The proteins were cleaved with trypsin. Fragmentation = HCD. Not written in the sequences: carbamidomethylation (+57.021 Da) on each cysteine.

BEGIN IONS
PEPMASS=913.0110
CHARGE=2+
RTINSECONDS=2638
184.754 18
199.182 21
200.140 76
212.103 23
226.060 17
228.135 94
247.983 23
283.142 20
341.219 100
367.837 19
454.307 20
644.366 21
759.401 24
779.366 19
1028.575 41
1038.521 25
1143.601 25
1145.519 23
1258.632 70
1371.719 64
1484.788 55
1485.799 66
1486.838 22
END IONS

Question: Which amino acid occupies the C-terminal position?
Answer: R (arginine).

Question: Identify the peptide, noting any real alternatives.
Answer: NLIIIDDGLVDIENLR - 99%

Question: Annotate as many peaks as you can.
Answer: 759.401: y6 | 1028.575: y9 | 1143.601: y10 | 1258.632: y11 | 1371.719: y12 | 1484.788: y13 | 228.135: b2 | 341.219: b3 | 454.307: b4 | 200.140: a2 | 1485.799: y13 M+1

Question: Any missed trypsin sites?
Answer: Zero.